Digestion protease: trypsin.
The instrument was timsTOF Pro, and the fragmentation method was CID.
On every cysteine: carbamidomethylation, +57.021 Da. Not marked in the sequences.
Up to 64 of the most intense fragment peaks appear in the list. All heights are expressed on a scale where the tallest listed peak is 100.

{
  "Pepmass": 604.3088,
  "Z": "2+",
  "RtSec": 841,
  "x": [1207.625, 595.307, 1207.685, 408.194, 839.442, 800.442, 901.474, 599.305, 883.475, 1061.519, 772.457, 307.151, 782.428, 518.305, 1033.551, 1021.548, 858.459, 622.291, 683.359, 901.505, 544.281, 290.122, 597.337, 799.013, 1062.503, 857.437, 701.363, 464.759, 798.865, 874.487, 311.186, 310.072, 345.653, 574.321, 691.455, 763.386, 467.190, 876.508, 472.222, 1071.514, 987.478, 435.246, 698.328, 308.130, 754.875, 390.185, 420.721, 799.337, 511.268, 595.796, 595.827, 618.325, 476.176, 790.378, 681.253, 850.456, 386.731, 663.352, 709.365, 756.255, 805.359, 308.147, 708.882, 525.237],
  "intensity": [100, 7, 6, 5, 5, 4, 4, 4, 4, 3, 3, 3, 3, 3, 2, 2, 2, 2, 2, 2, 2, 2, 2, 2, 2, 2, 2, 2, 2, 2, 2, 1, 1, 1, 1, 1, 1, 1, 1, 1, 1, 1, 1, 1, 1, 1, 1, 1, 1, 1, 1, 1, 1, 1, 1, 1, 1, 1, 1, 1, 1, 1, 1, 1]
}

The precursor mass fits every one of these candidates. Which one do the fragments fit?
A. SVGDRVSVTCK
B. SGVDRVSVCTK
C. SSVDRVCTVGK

The answer is A.

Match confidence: 0.99
Peak assignments: y(2)-NH3+ = 290.122, y(2)+ = 307.151, y(3)-H2O+ = 390.185, y(3)+ = 408.194, y(9)++ = 511.268, p-H2O++ = 595.307, p-NH3++ = 595.796, b(7)-H2O+ = 683.359, b(7)+ = 701.363, b(8)-H2O+ = 782.428, b(8)+ = 800.442, b(9)-H2O+ = 883.475, b(9)+ = 901.474, b(10)+ = 1061.519, p+ = 1207.625